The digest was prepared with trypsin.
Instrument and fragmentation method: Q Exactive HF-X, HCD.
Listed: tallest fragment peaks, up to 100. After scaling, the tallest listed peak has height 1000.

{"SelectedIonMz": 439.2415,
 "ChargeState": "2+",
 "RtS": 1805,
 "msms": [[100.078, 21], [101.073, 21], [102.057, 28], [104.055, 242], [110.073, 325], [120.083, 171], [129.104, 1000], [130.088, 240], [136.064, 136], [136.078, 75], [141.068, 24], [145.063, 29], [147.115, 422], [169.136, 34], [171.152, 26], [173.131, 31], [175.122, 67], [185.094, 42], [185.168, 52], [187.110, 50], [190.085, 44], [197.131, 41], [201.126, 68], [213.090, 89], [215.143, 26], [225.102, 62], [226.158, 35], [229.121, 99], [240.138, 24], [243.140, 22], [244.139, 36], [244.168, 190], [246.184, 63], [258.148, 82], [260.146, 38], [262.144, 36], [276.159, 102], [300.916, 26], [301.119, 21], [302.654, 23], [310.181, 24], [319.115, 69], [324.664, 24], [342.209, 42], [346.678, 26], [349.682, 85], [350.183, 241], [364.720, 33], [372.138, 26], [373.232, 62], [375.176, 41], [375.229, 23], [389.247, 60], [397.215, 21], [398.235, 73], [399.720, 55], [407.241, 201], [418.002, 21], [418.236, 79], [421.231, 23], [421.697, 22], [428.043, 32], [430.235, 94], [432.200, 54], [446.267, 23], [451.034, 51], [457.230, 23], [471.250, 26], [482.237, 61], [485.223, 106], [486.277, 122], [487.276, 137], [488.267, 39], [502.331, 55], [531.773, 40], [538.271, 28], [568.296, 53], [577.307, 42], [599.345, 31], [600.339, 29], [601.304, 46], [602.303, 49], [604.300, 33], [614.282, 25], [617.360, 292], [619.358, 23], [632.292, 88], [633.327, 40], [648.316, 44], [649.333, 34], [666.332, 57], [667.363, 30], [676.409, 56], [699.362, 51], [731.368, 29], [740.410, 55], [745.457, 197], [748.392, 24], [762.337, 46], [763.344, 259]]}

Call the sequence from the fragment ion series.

The precursor at m/z 439.2415 with charge 2+ has a neutral mass of 876.468 Da.

y ions: C-terminus first, starting mass water plus a proton (19.018):
y1 147.115: +128.097 = K
y2 246.184: +99.069 = V
y(n) 740.410: +494.226 = an unassigned stretch
From the last y ion to the whole peptide (MH+): 137.07 = H

b ladder as read from the N-terminus, with a proton (1.007) as the base:
b2 225.102: +224.095 = maybe H + S; order not shown
b3 372.138: +147.036 = M(+15.99)
b4 485.223: +113.085 = L/I
b5 632.292: +147.069 = F
b6 731.368: +99.076 = V
The whole peptide (MH+ - H2O) lies 128.10 above the last b ion, matching K

Given the precursor mass, the b ion at 225.102 and the y ion at 740.410 break bonds that are 87.03 apart: S

HSM[Oxidation]IFVK is the matched peptide, and its calculated mass is 876.453 Da. Telling L from I takes more than these masses.

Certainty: 99%
What each peak is:
  147.12 y1
  246.18 y2
  740.41 y6
  225.10 b2
  372.14 b3
  485.22 b4
  632.29 b5
  731.37 b6
  129.10 y1-H2O
  130.09 y1-NH3
  676.41 y6-CH4SO
  568.30 b5-CH4SO
  614.28 b5-H2O
  667.36 b6-CH4SO
  457.23 a4
  604.30 a5
  407.24 prec-CH4SO²⁺
  430.24 prec-H2O²⁺
  104.06 imm(M)
  110.07 imm(H)
  120.08 imm(F)